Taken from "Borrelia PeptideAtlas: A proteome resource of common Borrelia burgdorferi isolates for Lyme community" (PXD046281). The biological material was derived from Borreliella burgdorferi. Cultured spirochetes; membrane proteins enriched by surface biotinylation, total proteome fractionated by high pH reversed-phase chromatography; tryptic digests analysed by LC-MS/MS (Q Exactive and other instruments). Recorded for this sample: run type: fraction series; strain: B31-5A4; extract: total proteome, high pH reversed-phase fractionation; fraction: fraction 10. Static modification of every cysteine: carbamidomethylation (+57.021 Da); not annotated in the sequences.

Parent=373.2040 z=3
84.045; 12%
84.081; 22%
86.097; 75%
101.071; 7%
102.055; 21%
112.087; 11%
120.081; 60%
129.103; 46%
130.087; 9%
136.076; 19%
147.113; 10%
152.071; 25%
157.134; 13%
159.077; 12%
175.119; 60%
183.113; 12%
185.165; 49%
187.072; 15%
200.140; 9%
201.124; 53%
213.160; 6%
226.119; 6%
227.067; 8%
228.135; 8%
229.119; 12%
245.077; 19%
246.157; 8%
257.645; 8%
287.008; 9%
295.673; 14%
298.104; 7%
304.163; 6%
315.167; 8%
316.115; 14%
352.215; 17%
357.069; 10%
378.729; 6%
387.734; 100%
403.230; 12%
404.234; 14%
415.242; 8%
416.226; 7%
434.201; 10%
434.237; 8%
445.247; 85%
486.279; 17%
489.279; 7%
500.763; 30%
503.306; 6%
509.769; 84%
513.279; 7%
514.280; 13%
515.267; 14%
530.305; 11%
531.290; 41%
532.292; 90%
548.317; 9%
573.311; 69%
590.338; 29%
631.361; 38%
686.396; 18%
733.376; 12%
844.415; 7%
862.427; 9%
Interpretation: unknown
Observed mass: 1116.590 Da